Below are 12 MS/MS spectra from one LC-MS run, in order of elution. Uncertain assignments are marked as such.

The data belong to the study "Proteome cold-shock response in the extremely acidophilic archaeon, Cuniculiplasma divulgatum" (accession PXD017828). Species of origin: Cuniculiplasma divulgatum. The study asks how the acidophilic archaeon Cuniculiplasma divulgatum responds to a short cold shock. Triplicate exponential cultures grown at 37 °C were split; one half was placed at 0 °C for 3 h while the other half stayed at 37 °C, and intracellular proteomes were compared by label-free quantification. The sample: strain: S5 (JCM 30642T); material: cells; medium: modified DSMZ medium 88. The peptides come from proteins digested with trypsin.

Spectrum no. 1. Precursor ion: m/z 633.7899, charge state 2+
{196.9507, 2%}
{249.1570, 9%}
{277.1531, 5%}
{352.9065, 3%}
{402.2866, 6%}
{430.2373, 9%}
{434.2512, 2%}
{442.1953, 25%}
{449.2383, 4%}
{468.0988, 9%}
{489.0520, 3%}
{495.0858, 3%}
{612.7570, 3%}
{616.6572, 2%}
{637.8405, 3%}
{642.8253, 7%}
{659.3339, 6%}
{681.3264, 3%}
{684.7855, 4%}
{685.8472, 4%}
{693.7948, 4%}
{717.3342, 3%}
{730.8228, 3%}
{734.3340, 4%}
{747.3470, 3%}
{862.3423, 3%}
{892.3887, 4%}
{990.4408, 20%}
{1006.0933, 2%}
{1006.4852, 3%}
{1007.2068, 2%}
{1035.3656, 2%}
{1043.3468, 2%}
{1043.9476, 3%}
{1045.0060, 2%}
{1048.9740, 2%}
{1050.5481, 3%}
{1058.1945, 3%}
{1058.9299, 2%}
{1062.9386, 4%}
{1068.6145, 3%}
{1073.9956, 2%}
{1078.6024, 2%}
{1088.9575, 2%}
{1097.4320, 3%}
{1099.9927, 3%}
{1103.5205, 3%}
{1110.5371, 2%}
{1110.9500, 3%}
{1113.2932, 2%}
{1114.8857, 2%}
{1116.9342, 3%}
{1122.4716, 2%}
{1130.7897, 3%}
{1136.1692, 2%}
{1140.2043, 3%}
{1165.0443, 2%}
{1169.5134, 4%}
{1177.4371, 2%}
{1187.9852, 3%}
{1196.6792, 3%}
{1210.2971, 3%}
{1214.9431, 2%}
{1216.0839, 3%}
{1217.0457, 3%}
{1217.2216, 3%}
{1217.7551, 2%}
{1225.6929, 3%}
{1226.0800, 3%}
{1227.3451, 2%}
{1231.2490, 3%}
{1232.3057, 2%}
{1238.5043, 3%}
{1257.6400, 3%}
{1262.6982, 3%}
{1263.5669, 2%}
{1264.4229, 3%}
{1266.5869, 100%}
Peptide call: YLENNVEEEK
ID confidence: high
Mods: none
Precursor error: -9.7 ppm
Backbone bonds with an ion: 3 of 9
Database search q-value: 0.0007
Identified fragments:
747.3470  y6
990.4408  y8 +EN
1103.5205  y9 +L
277.1531  b2 +YL
249.1570  a2
1266.5869  prec

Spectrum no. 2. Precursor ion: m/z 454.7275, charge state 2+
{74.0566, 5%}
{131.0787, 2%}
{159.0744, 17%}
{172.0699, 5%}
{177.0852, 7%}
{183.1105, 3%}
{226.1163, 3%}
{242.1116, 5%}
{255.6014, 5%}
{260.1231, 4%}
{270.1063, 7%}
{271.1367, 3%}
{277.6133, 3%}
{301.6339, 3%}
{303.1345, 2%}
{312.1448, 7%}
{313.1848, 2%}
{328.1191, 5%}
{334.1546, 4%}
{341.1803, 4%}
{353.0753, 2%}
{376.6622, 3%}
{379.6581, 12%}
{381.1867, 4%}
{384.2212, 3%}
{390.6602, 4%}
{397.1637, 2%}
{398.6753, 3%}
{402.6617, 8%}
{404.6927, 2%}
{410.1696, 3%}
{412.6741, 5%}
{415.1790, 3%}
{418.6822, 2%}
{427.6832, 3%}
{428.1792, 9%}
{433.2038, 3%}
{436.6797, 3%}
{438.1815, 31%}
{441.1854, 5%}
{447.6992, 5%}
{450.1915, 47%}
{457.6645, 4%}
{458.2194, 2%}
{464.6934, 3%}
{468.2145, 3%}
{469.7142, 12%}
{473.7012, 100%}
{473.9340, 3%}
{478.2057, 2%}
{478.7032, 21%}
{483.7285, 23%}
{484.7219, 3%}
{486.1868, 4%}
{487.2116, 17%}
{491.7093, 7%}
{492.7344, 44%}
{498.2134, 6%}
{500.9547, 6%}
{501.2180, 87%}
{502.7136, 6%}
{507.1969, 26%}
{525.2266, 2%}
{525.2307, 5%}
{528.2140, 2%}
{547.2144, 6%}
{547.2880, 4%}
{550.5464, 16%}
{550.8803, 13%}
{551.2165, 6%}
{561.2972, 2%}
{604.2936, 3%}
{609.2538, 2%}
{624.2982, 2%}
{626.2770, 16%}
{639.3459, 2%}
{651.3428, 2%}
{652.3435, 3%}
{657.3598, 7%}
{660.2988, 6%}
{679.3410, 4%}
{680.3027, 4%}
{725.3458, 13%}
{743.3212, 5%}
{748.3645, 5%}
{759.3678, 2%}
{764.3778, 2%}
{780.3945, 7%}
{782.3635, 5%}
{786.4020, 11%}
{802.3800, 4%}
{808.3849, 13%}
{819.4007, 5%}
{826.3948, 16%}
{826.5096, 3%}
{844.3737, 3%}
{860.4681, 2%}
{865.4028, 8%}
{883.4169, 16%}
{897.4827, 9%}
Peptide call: GNVIYNSAA
ID confidence: high
Mods: none
Precursor error: +0.6 ppm
Backbone bonds with an ion: 6 of 8
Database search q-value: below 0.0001
Identified fragments:
525.2307  y5
172.0699  b2 +GN
271.1367  b3 +V
384.2212  b4 +I
547.2880  b5 +Y
748.3645  b7 +NS
819.4007  b8 +A
802.3800  b8-NH3

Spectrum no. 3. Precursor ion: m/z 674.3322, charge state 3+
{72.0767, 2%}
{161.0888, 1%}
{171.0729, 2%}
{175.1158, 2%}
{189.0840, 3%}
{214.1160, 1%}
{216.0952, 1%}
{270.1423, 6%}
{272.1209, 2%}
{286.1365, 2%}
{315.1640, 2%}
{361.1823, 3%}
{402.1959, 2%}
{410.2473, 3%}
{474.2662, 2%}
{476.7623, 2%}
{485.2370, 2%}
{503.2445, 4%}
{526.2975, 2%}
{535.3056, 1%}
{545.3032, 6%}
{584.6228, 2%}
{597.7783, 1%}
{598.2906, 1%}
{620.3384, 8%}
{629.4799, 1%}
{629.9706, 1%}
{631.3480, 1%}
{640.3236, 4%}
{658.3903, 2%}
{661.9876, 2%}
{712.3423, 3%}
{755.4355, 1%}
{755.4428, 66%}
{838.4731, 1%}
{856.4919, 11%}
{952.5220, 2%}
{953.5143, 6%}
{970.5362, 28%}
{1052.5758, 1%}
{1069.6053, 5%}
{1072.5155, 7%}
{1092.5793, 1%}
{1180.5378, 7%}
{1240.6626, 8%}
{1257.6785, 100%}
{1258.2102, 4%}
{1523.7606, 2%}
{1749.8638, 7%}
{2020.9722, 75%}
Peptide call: VGDPETAQMGPLINHDAQK
ID confidence: high
Mods: none
Precursor error: +3.2 ppm
Backbone bonds with an ion: 5 of 18
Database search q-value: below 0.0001
Identified fragments:
598.2906  y5
712.3423  y6 +N
1092.5793  y10
1523.7606  y14
1749.8638  y16 +PE
272.1209  b3 +VGD
2020.9722  prec

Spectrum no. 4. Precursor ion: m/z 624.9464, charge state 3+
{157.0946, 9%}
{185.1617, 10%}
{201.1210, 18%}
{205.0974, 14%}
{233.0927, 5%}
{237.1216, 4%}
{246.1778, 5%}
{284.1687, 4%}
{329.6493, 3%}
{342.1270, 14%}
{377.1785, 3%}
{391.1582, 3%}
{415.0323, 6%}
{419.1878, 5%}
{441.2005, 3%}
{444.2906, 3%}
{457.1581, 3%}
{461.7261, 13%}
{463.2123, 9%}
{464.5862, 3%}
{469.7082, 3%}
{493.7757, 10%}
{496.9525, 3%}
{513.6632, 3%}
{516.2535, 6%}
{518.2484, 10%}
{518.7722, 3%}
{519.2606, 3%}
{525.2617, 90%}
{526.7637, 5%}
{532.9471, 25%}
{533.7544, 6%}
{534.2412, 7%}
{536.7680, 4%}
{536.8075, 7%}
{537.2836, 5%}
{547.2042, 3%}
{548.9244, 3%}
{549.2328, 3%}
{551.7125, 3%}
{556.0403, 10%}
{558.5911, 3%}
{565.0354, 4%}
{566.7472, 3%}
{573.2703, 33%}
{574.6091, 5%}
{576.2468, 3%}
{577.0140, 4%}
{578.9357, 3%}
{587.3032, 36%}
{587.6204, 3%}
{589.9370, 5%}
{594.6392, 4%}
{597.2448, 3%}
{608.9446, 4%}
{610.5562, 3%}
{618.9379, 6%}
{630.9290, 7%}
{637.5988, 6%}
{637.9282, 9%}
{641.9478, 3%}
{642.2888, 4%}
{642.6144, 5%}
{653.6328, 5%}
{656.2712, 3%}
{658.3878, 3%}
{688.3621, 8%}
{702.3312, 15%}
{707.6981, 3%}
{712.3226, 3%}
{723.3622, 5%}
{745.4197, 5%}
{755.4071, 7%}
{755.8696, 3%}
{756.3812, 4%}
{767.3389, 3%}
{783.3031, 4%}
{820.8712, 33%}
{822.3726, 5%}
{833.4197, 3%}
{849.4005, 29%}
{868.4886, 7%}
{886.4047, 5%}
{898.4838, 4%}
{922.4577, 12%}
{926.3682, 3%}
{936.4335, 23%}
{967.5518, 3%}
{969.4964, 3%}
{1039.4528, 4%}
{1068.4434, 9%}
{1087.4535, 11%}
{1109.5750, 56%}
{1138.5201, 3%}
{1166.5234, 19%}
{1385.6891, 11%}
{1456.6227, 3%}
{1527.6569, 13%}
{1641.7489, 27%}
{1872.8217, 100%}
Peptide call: TMIAC[+57.0215]HDGYTFISDNK
ID confidence: high
Mods: carbamidomethylation on C5
Precursor error: -0.5 ppm
Backbone bonds with an ion: 6 of 15
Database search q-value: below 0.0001
From protein: Small ribosomal subunit protein eS4 (rps4e, A0A1N5VXM9)
Identified fragments:
463.2123  y4
723.3622  y6 +FI
1456.6227  y12
1527.6569  y13 +A
820.8712  y14^2 +I
886.4047  y15^2 +M
233.0927  b2 +TM
205.0974  a2
618.9379  prec-H2O^3
1872.8217  prec

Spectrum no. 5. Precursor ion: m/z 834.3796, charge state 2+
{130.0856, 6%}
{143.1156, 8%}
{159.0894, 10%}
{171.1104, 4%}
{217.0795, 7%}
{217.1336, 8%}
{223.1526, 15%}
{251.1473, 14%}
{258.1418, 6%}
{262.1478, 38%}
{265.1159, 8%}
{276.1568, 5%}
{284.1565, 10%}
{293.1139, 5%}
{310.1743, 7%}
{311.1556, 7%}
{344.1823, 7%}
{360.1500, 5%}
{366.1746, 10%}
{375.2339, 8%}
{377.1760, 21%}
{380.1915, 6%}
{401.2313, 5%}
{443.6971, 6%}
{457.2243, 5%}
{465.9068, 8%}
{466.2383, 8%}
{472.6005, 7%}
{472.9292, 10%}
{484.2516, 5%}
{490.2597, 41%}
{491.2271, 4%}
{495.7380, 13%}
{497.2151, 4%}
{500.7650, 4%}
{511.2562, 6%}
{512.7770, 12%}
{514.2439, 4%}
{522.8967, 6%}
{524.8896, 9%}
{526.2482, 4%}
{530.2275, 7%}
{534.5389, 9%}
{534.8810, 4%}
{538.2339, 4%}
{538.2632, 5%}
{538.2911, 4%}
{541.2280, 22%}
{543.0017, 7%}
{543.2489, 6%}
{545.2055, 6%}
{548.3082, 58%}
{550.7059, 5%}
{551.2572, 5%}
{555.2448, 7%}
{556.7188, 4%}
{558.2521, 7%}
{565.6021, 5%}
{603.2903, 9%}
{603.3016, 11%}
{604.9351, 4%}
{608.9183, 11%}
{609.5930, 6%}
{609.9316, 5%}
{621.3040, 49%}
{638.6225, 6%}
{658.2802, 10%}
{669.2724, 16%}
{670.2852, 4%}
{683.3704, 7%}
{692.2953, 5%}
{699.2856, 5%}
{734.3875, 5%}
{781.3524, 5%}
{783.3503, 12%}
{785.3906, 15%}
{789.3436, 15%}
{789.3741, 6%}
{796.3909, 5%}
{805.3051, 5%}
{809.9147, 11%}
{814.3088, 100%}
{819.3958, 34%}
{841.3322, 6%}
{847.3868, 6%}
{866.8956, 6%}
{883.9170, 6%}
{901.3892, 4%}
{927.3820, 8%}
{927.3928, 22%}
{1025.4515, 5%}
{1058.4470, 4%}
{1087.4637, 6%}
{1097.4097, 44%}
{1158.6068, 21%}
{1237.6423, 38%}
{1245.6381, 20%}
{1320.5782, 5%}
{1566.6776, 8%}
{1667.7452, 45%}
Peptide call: IEHYDIDLDYDEK
ID confidence: high
Mods: none
Precursor error: +5.0 ppm
Backbone bonds with an ion: 6 of 12
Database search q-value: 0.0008
Identified fragments:
276.1568  y2 +EK
669.2724  y5 +DYD
380.1915  b3 +IEH
543.2489  b4 +Y
658.2802  b5 +D
443.6971  b7^2 +ID
130.0856  y1-NH3
258.1418  y2-H2O
497.2151  y8-NH3^2
377.1760  b6-H2O^2
1667.7452  prec

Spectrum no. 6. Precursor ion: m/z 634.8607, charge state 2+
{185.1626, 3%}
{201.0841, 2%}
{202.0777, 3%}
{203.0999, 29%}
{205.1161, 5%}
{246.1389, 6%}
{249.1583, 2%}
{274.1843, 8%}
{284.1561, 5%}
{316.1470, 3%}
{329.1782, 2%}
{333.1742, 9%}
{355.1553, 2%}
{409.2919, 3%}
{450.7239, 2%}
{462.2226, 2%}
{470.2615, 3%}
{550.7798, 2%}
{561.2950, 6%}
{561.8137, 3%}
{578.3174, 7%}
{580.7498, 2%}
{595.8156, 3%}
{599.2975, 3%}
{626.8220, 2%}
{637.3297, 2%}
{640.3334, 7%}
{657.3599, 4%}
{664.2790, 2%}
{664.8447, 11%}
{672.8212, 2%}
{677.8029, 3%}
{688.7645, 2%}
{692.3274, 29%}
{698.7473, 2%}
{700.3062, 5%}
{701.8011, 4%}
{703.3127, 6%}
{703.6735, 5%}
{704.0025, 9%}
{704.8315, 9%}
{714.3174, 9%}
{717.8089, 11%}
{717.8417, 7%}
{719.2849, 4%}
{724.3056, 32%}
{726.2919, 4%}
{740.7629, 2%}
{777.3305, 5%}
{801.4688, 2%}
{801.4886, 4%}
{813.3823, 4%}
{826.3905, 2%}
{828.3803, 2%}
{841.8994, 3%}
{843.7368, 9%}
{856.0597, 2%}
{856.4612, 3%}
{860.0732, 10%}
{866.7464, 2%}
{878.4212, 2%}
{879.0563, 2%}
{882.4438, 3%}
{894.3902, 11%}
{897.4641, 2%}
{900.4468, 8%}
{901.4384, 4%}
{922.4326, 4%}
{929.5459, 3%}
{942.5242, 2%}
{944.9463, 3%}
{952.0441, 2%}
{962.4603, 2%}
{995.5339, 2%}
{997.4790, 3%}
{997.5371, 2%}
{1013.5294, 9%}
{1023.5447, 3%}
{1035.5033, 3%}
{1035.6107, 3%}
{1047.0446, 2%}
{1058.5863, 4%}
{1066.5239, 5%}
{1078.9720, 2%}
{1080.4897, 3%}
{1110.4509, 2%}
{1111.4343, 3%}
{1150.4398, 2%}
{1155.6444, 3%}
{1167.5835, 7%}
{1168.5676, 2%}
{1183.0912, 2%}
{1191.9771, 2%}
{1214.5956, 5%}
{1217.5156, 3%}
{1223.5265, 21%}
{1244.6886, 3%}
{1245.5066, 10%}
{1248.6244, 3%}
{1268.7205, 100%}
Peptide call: IPEQSIIVDVR
ID confidence: high
Mods: none
Precursor error: -5.3 ppm
Backbone bonds with an ion: 5 of 10
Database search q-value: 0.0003
From protein: tRNA sulfurtransferase (thiI, A0A1N5V6H9)
Identified fragments:
274.1843  y2 +VR
801.4886  y7
929.5459  y8 +Q
1058.5863  y9 +E
1155.6444  y10 +P
578.3174  y10^2
995.5339  b9
1268.7205  prec

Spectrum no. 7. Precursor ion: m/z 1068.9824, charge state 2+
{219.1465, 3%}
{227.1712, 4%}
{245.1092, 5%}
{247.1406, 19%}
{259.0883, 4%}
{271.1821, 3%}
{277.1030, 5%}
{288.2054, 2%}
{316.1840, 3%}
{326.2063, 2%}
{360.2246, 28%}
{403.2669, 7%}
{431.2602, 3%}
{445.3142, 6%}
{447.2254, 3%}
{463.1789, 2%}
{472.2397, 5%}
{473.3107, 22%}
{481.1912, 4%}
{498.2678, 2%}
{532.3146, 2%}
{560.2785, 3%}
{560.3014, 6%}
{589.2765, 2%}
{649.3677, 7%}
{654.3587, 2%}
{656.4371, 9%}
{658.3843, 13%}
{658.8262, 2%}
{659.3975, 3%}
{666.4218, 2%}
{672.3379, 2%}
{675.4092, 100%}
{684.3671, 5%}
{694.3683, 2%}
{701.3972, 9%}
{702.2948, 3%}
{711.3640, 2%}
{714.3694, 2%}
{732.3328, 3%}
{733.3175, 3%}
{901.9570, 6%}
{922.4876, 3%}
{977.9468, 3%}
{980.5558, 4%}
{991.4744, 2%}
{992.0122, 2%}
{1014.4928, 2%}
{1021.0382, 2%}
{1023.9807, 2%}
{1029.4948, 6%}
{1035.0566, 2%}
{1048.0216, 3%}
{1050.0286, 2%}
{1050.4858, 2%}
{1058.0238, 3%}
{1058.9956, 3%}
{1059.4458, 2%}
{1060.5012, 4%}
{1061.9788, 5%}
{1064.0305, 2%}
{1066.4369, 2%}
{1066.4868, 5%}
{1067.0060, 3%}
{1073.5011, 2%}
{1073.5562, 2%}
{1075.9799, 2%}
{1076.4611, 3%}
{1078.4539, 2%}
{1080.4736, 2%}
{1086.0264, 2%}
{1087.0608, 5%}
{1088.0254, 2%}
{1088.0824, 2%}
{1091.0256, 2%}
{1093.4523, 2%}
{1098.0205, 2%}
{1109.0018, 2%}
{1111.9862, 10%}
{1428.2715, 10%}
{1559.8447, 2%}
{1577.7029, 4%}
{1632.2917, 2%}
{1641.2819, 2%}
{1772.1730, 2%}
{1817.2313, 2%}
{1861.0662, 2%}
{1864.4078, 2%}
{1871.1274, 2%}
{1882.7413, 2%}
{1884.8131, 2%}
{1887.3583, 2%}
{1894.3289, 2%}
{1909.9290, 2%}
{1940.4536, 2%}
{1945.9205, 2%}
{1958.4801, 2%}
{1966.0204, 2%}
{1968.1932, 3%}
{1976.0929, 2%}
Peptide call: VTMDIPSDYDGISNMPPER
ID confidence: low
Identified fragments:
498.2678  y4
1577.7029  y14
560.2785  b5

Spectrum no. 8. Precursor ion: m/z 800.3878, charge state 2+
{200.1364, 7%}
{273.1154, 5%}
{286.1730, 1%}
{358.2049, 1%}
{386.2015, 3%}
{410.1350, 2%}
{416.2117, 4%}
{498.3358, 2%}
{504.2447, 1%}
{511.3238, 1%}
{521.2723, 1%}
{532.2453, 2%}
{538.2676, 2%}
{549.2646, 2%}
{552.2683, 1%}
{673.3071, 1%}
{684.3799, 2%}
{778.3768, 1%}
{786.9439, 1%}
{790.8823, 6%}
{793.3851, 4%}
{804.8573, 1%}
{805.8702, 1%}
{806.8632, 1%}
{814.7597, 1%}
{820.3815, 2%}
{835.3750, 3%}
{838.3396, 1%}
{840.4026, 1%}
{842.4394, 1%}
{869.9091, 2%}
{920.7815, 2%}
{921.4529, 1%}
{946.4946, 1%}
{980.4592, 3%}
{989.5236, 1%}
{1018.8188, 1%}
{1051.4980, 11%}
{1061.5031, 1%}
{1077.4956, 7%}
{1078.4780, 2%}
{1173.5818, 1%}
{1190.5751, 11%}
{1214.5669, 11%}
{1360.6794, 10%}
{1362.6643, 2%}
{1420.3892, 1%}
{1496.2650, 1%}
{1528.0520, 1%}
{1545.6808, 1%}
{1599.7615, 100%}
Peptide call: TGNLYAEEVAEFEK
ID confidence: high
Mods: none
Precursor error: +9.1 ppm
Backbone bonds with an ion: 5 of 13
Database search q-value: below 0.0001
Identified fragments:
552.2683  y4
980.4592  y8
1051.4980  y9 +A
1214.5669  y10 +Y
273.1154  b3 +TGN
386.2015  b4 +L
549.2646  b5 +Y
532.2453  b5-NH3
521.2723  a5
1599.7615  prec

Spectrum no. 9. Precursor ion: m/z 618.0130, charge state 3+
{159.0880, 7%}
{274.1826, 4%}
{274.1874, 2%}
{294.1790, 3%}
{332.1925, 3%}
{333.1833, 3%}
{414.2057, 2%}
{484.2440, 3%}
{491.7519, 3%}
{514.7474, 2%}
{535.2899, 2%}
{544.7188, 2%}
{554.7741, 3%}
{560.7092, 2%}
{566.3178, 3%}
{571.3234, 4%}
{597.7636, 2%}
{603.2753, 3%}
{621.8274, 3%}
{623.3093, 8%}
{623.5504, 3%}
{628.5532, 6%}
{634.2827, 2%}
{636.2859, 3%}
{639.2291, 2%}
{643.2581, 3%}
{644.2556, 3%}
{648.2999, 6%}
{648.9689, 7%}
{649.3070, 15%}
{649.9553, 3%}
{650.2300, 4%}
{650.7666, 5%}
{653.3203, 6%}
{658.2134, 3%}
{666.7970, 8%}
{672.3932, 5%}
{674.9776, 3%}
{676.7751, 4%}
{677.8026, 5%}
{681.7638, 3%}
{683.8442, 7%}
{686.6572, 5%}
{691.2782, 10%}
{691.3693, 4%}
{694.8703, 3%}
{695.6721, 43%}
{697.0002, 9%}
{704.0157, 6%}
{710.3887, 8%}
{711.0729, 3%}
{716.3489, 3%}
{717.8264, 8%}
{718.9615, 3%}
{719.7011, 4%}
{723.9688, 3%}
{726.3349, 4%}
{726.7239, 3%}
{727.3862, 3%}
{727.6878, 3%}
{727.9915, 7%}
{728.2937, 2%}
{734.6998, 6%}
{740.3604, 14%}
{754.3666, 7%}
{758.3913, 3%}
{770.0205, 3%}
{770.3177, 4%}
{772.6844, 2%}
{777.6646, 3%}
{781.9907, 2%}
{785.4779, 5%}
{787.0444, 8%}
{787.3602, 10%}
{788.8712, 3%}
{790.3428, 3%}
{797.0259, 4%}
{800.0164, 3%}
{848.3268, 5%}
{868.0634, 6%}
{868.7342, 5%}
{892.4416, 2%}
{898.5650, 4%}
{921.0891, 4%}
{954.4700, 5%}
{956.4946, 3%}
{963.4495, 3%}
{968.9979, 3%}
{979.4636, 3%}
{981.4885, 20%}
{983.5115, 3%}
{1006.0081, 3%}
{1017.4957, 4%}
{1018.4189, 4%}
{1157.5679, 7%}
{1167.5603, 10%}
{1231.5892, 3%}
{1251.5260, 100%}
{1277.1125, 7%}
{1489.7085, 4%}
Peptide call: IC[+57.0215]STHEIILLSPEVIK
ID confidence: high
Mods: carbamidomethylation on C2
Precursor error: -0.2 ppm
Backbone bonds with an ion: 4 of 15
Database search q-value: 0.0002
Identified fragments:
672.3932  y6
785.4779  y7 +L
898.5650  y8 +L
728.2937  b6
954.4700  b8 +II

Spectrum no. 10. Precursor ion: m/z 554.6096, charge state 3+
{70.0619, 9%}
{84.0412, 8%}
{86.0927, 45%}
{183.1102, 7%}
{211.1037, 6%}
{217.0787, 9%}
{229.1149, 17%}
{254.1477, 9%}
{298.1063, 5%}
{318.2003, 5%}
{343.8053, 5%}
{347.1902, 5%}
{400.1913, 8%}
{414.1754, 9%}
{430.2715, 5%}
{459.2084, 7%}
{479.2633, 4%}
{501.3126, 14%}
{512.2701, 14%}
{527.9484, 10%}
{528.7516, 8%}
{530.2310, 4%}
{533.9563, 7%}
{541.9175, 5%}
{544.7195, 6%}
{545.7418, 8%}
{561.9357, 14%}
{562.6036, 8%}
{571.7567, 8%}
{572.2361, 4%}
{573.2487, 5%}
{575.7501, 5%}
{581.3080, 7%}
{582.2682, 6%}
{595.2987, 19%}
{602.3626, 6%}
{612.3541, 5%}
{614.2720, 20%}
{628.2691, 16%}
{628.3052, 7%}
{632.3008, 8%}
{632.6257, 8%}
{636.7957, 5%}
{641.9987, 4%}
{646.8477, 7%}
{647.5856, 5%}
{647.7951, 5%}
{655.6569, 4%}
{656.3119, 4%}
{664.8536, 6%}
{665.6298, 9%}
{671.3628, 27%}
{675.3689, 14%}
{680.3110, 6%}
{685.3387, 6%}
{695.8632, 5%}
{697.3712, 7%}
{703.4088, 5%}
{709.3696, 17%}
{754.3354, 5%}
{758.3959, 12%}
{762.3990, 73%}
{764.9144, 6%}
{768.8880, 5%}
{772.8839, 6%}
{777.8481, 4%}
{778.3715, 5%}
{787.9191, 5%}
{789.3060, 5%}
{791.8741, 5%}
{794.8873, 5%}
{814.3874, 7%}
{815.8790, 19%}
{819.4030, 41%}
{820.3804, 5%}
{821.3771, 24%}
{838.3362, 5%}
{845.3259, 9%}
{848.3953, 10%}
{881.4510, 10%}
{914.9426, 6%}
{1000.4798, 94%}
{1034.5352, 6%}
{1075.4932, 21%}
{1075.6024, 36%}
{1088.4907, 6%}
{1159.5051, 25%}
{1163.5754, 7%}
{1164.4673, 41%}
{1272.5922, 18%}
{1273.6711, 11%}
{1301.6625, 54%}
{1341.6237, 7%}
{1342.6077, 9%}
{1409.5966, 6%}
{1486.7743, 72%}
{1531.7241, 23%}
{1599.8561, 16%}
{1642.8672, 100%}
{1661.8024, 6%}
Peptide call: ANEALEMAETTAAAIR
ID confidence: high
Mods: none
Precursor error: -1.2 ppm
Backbone bonds with an ion: 6 of 15
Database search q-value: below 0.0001
Identified fragments:
430.2715  y4
501.3126  y5 +A
602.3626  y6 +T
703.4088  y7 +T
1034.5352  y10 +MAE
1163.5754  y11 +E
628.3052  b6
298.1063  b3-NH3

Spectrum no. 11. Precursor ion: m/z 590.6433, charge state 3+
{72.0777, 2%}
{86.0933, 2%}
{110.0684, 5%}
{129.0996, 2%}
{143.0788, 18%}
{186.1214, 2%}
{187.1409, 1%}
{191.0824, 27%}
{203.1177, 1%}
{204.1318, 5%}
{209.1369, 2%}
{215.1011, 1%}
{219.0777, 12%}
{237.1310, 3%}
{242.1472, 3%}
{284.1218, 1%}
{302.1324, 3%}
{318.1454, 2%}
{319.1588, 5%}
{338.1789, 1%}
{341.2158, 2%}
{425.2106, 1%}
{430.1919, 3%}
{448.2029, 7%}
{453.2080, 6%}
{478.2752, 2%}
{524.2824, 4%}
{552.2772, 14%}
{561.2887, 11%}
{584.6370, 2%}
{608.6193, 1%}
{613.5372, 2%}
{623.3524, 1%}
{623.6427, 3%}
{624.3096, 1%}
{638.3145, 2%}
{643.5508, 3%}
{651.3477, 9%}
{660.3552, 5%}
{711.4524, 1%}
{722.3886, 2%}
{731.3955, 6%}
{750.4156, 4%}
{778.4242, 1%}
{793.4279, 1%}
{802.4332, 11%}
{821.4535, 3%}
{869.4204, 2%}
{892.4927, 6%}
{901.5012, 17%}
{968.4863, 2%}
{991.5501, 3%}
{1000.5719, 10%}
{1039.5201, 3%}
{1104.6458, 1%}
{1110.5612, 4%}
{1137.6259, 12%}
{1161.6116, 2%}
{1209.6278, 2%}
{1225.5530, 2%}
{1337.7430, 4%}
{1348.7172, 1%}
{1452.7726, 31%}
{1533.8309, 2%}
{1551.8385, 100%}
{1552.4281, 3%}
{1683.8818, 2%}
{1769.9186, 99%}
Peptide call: SMVDSIHVVAAVIEDGK
ID confidence: very high
Mods: none
Precursor error: +2.9 ppm
Backbone bonds with an ion: 13 of 16
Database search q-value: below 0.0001
Identified fragments:
204.1318  y2 +GK
319.1588  y3 +D
448.2029  y4 +E
561.2887  y5 +I
660.3552  y6 +V
731.3955  y7 +A
802.4332  y8 +A
901.5012  y9 +V
1000.5719  y10 +V
1137.6259  y11 +H
1337.7430  y13 +SI
1452.7726  y14 +D
1551.8385  y15 +V
219.0777  b2 +SM
318.1454  b3 +V
869.4204  b8
968.4863  b9 +V
1039.5201  b10 +A
1110.5612  b11 +A
1209.6278  b12 +V
302.1324  y3-NH3
430.1919  y4-H2O
1533.8309  y15-H2O
191.0824  a2
584.6370  prec-H2O^3
1769.9186  prec
215.1011  int. VD
341.2158  int. VVAA
453.2080  int. DSIH
110.0684  immonium H

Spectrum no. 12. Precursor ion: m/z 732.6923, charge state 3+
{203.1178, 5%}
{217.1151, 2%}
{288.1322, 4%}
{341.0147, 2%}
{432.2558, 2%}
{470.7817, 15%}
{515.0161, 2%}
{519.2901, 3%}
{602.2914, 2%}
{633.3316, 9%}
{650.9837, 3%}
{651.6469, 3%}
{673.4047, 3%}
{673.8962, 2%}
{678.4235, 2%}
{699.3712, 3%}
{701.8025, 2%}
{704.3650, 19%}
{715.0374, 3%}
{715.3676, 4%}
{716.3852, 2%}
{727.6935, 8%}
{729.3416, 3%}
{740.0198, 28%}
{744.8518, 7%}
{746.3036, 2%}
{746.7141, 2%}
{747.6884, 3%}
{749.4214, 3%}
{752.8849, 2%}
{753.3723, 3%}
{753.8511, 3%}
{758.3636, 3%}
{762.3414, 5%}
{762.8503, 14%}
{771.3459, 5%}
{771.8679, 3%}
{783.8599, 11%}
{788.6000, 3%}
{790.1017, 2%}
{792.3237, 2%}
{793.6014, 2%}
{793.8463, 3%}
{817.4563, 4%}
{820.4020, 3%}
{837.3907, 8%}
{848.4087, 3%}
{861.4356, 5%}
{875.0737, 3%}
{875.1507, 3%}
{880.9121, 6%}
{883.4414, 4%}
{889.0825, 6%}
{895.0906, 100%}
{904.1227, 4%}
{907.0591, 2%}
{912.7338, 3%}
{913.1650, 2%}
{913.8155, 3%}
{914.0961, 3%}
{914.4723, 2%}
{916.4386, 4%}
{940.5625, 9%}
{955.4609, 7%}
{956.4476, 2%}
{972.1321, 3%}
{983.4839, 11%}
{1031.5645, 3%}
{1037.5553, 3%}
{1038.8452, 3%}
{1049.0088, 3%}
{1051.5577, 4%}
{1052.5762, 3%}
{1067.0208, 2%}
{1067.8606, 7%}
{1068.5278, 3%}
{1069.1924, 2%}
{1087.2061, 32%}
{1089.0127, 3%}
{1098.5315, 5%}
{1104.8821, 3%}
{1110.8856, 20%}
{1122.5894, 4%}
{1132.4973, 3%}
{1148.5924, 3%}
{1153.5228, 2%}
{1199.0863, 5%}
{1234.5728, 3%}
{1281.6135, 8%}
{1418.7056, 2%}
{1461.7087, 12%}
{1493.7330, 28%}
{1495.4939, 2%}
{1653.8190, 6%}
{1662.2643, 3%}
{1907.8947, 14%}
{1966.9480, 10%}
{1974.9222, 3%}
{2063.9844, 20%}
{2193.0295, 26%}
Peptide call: VMGDDDVKDVASFLANSGLSR
ID confidence: high
Mods: none
Precursor error: +1.0 ppm
Backbone bonds with an ion: 10 of 20
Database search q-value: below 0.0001
From protein: Fused CBS and Zn ribbon domains protein (CPM_0940, A0A1N5UH76)
Identified fragments:
432.2558  y4
519.2901  y5 +S
633.3316  y6 +N
704.3650  y7 +A
817.4563  y8 +L
1051.5577  y10 +SF
1122.5894  y11 +A
983.4839  y19^2
1049.0088  y20^2 +M
288.1322  b3 +VMG
203.1178  a2
1098.5315  prec^2